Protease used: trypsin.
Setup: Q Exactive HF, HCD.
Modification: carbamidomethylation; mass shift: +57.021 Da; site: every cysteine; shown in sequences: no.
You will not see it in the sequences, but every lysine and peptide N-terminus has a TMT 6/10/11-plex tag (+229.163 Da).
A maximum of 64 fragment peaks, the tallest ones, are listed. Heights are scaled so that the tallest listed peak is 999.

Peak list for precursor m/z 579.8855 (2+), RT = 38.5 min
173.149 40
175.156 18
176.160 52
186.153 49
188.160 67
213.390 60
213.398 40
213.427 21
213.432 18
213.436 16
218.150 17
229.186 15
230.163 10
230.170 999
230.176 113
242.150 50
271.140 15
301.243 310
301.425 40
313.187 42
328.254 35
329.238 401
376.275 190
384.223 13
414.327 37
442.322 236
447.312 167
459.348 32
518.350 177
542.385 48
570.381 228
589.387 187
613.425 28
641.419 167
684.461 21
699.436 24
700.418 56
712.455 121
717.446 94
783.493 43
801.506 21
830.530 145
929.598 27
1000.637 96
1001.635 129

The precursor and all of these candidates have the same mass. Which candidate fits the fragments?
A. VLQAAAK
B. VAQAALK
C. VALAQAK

Option A. How many b and y ions match? 12 for A, 4 for B and 6 for C.

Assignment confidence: 99%
Fragment annotation: 230.170 is whole tag, 329.238 is b(1), 301.243 is a(1), 442.322 is b(2), 570.381 is b(3), 376.275 is y(1), 589.387 is y(4), 518.350 is y(3), 641.419 is b(4), 447.312 is y(2), 830.530 is y(6), 712.455 is b(5), 717.446 is y(5), 700.418 is y(5)-NH3, 242.150 is int. LQ, 542.385 is a(3), 783.493 is b(6), 313.187 is int. LQA, 414.327 is a(2), 613.425 is a(4), 684.461 is a(5), 271.140 is int. QAA, 384.223 is int. LQAA